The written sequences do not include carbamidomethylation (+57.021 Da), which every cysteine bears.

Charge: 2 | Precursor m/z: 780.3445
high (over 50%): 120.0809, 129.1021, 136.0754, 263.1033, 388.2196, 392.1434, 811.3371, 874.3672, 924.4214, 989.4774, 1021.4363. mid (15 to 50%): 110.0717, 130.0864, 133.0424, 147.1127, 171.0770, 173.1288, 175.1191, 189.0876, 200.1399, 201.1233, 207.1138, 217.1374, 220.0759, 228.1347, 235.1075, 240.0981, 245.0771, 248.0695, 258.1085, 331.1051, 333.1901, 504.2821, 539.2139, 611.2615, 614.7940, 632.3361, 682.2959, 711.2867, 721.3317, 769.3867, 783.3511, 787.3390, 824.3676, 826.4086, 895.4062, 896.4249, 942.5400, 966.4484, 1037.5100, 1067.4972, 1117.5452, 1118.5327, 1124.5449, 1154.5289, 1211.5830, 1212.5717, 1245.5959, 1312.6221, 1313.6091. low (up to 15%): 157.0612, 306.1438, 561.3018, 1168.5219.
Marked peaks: 175.12 -> y1 +R; 611.26 -> y4 +CT(fo)F; 682.30 -> y5 +A; 811.34 -> y6 +E; 924.42 -> y7 +L; 1037.51 -> y8 +L; 1124.54 -> y9 +S; 1211.58 -> y10 +S; 1312.62 -> y11 +T; 248.07 -> b2 +CS; 331.11 -> b3-H2O; 133.04 -> a1; 220.08 -> a2; 120.08 -> imm. F
Candidates, best first: {"CSTSSLLEACT(fo)FR": "high, 90%"}
Modified residues: formylation on T11
Calculated monoisotopic mass: 1558.6756 Da
Mass error: -0.7 ppm
Intensity explained: 30%
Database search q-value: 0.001
Protein match: Serotransferrin (TF, P02787)
Residues: 684-696
Protein's organism: Homo sapiens

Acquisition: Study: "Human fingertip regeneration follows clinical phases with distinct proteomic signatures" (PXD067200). The sample was obtained from Homo sapiens. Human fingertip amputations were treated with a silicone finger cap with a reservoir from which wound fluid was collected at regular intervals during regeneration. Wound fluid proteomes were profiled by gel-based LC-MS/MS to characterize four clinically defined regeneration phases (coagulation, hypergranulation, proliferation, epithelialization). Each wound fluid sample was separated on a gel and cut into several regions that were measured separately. The enzyme used for digestion was trypsin. Mass spectrometer: Q Exactive HF.